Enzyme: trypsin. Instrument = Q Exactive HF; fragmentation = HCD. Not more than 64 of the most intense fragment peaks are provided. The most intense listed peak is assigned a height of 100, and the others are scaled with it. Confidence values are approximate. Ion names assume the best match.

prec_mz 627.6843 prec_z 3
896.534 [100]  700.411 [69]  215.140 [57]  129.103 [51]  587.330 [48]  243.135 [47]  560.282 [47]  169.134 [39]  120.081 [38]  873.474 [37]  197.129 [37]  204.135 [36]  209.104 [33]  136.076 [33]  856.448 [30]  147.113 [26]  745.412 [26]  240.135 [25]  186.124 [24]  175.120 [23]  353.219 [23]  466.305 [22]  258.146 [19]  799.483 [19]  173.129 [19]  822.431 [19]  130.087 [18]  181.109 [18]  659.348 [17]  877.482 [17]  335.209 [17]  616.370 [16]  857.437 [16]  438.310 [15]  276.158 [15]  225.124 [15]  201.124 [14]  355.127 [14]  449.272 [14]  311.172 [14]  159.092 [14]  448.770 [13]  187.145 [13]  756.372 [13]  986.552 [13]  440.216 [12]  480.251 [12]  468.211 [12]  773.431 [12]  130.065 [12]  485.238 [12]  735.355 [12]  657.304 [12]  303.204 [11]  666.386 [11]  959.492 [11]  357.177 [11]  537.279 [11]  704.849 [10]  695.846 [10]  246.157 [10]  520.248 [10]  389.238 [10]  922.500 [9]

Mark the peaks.
147.11 -> y1 +K, 276.16 -> y2 +E, 389.24 -> y3 +I, 616.37 -> y5 +NL, 745.41 -> y6 +E, 873.47 -> y7 +Q, 986.55 -> y8 +L, 240.14 -> b2 +(pyro)-QK, 353.22 -> b3 +L, 466.31 -> b4 +I, 666.39 -> b6 +AE, 129.10 -> y1-H2O, 130.09 -> y1-NH3, 258.15 -> y2-H2O, 856.45 -> y7-NH3, 335.21 -> b3-H2O, 877.48 -> b8-H2O, 438.31 -> a4, 357.18 -> internal ENL, 485.24 -> internal LQEN

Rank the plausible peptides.
(pyro)-QKLIAEQTLQENLIEK
How sure: 0.99

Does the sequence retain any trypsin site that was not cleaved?
Missed sites: 1, after K2.